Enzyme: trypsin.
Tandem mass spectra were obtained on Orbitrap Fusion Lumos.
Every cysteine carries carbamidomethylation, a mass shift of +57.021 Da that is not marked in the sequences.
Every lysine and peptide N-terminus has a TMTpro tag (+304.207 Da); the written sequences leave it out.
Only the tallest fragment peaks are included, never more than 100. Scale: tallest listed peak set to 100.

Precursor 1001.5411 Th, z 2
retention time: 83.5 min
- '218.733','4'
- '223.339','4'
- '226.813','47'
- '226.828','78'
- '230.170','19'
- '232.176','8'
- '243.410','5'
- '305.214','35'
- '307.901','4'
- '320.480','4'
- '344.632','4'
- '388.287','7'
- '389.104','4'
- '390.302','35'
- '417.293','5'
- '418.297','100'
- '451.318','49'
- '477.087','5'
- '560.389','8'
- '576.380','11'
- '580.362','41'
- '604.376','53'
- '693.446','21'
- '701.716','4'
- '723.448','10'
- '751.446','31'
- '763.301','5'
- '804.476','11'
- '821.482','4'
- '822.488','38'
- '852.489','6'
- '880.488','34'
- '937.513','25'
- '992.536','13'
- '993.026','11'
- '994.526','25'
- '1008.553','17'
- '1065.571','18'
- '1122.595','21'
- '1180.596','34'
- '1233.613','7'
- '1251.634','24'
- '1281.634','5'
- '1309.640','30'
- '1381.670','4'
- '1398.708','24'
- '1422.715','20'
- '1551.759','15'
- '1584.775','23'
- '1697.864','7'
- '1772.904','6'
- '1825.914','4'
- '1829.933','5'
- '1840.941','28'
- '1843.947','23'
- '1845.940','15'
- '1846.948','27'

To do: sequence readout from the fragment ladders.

The precursor, m/z 1001.5411 with charge state 2+, has neutral mass 2001.068 Da.

In the y series, reading runs from the C-terminus and begins at water plus a proton (19.018):
y1 451.318: +432.300 = K(+304.21)
y2 580.362: +129.044 = E
y3 693.446: +113.084 = L/I
y4 822.488: +129.042 = E
y5 937.513: +115.025 = D
y6 1008.553: +71.040 = A
y7 1122.595: +114.042 = N
y8 1251.634: +129.039 = E
y9 1398.708: +147.074 = F
y10 1584.775: +186.067 = W
Remainder from the last y ion to MH+: 417.30 = L/I with the terminal +304.21

Stepping through the b ions from the N-terminus, beginning from a proton (1.007):
b1 418.297: +417.290 = L/I with the terminal +304.21
b2 604.376: +186.079 = W
b3 751.446: +147.070 = F
b4 880.488: +129.042 = E
b5 994.526: +114.038 = N
b6 1065.571: +71.045 = A
b7 1180.596: +115.025 = D
b8 1309.640: +129.044 = E
b9 1422.715: +113.075 = L/I
b10 1551.759: +129.044 = E
From the last b ion up to MH+ less water: 432.31 = K(+304.21)

The spectrum is assigned to LWFENADEIEK, calculated mass 2001.070 Da. The mass differences alone cannot distinguish L from I.

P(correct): 99%
Ions assigned:
- intact tag, 305.21
- a1, 390.30
- b1, 418.30
- y1, 451.32
- a2, 576.38
- y2, 580.36
- b2, 604.38
- y3, 693.45
- a3, 723.45
- b3, 751.45
- y4-H2O, 804.48
- y4, 822.49
- a4, 852.49
- b4, 880.49
- y5, 937.51
- p-H2O(2+), 992.54
- p-NH3(2+), 993.03
- b5, 994.53
- y6, 1008.55
- b6, 1065.57
- y7, 1122.60
- b7, 1180.60
- y8-H2O, 1233.61
- y8, 1251.63
- a8, 1281.63
- b8, 1309.64
- y9-NH3, 1381.67
- y9, 1398.71
- b9, 1422.72
- b10, 1551.76
- y10, 1584.78